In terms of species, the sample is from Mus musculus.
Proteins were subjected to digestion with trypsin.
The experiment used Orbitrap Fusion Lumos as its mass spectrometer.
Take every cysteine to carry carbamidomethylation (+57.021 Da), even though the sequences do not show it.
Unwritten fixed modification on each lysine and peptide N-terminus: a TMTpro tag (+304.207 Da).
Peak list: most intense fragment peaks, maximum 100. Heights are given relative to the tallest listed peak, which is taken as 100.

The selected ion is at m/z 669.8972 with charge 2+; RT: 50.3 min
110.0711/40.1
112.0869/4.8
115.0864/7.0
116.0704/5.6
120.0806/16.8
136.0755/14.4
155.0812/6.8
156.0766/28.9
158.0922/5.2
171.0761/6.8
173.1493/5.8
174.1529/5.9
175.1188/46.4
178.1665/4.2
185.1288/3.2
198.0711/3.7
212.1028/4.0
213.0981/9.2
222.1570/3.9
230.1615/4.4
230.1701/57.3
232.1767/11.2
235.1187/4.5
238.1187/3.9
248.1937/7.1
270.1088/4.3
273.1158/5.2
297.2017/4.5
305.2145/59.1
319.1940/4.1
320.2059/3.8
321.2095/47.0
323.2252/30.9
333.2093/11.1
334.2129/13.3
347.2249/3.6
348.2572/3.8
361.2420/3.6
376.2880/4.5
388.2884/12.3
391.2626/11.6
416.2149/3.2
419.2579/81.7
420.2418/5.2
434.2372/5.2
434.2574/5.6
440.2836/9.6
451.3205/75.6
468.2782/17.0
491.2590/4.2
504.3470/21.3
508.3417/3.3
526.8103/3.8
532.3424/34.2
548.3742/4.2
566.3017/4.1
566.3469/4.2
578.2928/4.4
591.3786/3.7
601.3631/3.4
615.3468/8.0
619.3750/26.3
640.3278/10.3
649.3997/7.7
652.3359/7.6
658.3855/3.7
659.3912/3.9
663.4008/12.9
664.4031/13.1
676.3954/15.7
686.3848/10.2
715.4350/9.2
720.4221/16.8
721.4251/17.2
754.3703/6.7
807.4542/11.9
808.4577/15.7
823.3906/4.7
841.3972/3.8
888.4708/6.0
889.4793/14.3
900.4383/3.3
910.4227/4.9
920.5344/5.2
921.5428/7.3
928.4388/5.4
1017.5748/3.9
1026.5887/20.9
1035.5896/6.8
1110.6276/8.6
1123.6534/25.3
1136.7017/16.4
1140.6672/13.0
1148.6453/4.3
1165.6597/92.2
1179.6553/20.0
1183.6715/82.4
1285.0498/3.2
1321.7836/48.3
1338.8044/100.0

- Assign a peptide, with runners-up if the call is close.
  NLSGPDK (confidence 99%)

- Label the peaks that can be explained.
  [(451.3205, "y1"), (566.3469, "y2"), (663.4008, "y3"), (720.4221, "y4"), (807.4542, "y5"), (920.5344, "y6"), (419.2579, "b1"), (532.3424, "b2"), (619.3750, "b3"), (676.3954, "b4"), (888.4708, "b6"), (601.3631, "b3-H2O"), (658.3855, "b4-H2O"), (391.2626, "a1"), (504.3470, "a2"), (591.3786, "a3"), (270.1088, "internal GPD"), (305.2145, "intact tag")]